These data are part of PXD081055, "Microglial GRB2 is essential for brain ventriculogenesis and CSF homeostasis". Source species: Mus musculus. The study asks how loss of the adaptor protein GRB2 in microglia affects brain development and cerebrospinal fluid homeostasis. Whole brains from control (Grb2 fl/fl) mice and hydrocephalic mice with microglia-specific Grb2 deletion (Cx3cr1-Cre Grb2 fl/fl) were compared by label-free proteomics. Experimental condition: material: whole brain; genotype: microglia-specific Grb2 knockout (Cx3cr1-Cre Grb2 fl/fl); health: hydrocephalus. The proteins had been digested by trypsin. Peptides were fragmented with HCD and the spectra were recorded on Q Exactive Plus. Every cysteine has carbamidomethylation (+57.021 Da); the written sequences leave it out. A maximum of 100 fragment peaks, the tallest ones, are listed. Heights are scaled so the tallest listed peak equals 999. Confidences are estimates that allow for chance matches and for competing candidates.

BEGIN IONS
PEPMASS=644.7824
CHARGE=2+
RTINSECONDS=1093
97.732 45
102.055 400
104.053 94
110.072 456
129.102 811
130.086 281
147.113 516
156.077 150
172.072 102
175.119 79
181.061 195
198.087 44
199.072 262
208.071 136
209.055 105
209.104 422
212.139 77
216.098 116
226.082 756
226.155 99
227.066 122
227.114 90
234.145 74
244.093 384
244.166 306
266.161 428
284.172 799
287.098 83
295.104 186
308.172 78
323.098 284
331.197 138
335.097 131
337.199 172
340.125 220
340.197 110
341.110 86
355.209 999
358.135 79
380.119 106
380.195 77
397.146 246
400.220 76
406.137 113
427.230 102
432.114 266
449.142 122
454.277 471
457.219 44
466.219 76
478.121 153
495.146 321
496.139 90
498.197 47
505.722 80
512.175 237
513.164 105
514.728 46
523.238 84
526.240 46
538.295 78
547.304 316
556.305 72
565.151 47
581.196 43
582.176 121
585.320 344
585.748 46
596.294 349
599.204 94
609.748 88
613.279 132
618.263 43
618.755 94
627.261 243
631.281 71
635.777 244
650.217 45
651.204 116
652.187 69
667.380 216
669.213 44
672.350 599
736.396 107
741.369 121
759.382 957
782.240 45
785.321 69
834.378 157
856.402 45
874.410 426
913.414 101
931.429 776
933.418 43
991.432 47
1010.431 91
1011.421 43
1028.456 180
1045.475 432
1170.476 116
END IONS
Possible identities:
1. ENNGDSSMVAHK (confident, 99%)
Explained intensity: 65% | Cleavages seen: 10 of 11 | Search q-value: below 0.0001 | Source protein: Protein phosphatase 1E (Ppm1e, Q80TL0) | Residues: 453-464 | Taxon: Mus musculus | Neutral mass: 1287.550 Da | Order taken from the database: E1-N2
Ions assigned: a1 (102.06); imm M (104.05); imm H (110.07); y1-H2O (129.10); y1-NH3 (130.09); y1 (147.11); internal-NG (172.07); internal-AH (209.10); a2 (216.10); b2-H2O (226.08); b2-NH3 (227.07); b2 (244.09); y2-H2O (266.16); y2 (284.17); internal-NGD (287.10); internal-VAH (308.17); y3-H2O (337.20); b3-H2O (340.13); b3-NH3 (341.11); y3 (355.21); b3 (358.14); y7^2 (380.20); b4-H2O (397.15); y4 (454.28); y9-H2O^2 (457.22); y9^2 (466.22); b5-H2O (512.18); y10-NH3^2 (514.73); y10^2 (523.24); y5 (585.32); b6-H2O (599.20); precursor-H2O^2 (635.78); y6 (672.35); y7-H2O (741.37); y7 (759.38); y8-H2O (856.40); y8 (874.41); y9-H2O (913.41); y9 (931.43); y10-NH3 (1028.46); y10 (1045.48)